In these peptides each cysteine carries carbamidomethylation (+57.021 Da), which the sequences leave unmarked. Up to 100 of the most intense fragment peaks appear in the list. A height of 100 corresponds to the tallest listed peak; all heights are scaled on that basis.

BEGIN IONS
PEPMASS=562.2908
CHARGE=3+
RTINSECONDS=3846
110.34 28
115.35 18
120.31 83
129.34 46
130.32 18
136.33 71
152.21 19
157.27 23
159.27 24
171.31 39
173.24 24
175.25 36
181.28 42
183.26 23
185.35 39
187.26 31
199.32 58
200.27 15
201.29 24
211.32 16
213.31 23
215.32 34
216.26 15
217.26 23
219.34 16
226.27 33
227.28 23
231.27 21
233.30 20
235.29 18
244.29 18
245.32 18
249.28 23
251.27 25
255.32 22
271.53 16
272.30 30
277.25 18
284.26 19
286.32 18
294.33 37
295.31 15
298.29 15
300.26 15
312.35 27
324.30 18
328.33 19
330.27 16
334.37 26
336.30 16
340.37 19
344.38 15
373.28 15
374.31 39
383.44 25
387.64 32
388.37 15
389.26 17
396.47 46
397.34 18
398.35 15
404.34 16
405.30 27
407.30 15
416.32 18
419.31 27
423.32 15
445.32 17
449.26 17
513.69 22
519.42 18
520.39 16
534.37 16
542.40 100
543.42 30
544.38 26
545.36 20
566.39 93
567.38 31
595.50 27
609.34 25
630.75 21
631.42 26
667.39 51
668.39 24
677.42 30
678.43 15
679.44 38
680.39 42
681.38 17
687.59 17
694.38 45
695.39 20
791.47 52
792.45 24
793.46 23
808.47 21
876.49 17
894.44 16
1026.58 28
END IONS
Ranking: {"PTLIAYSMEHPGAAAR": "99%"}
Modifications: none | Chemical formula: C74H117N21O22S | Calculated mass: 1683.8403 Da | Mass error: +6.1 ppm | Intensity explained: 21% | Peptide ends: one end was not made by the enzyme
Fragment matches: 175.25 (y1) | 388.37 (y4) | 445.32 (y5) | 542.40 (y6) | 679.44 (y7) | 808.47 (y8) | 1026.58 (y10) | 595.50 (y11^2+) | 687.59 (y13^2+) | 199.32 (b2) | 312.35 (b3) | 171.31 (a2) | 284.26 (a3) | 110.34 (Imm-H) | 136.33 (Imm-Y) | 543.42 (y6 iso1)

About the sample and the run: The material is from Escherichia coli. Experimental condition: material: cell pellet; medium: Mueller-Hinton II broth; time: overnight culture. Proteins were subjected to digestion with trypsin. Instrument = Orbitrap Fusion Lumos; fragmentation = HCD. Fragment tolerance: 0.5 m/z.